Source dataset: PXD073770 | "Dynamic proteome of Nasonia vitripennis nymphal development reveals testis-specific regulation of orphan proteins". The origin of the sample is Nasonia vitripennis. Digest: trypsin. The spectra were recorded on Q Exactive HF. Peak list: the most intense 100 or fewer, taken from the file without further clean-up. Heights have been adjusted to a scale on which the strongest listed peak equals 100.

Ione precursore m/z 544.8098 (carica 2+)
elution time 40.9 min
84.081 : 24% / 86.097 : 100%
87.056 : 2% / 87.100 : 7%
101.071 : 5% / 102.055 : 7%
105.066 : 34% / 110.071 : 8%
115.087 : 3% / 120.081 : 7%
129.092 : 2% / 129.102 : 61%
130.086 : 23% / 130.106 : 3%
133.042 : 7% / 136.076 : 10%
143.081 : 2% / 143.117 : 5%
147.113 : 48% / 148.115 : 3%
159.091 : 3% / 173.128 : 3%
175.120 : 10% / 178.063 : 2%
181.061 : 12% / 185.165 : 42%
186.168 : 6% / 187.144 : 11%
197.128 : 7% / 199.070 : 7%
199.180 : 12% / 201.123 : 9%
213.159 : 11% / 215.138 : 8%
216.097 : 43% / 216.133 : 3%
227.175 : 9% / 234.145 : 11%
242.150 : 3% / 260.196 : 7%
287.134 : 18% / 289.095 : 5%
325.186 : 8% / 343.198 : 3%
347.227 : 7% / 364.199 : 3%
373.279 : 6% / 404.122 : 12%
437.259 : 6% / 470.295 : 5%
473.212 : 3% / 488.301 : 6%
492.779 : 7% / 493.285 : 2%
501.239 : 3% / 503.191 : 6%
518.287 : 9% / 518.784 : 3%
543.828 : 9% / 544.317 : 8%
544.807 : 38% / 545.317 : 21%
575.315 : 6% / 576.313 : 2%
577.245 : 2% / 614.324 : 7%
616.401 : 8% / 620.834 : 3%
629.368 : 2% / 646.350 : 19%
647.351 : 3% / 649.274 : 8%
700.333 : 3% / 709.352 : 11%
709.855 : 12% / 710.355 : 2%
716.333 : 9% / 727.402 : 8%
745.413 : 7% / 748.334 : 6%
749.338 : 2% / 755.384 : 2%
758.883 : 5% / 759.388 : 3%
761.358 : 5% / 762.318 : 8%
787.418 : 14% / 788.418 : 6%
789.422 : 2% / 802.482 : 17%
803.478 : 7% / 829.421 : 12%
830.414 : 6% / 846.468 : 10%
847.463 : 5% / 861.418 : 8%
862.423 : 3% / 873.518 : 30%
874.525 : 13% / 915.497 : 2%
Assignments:
- y1, 147.113
- y2, 260.196
- y3, 373.279
- y4, 488.301
- y5, 616.401
- y6, 802.482
- y7, 873.518
- y7^2, 437.259
- b2, 216.097
- b3, 287.134
- b4, 473.212
- b6, 716.333
- b7, 829.421
- y1-H2O, 129.102
- y1-NH3, 130.086
- y4-H2O, 470.295
- y8-NH3^2, 492.779
- b2-NH3, 199.070
- parent^2, 544.807
- imm. K-NH3, 84.081
- imm. L/I, 86.097
- imm. Q, 101.071
- imm. W, 159.091
- imm. L/I iso1, 87.100
- y1-H2O iso1, 130.106
- y1 iso1, 148.115
- y8-NH3^2 iso1, 493.285
- y6 iso1, 803.478
- y7 iso1, 874.525
Potential peptides: {"SQAWKDIIK": "99%"}
Mods: none; Precursor mass error: +2.3 ppm; Intensity explained: 50%; Stretches of unproven order: S1-Q2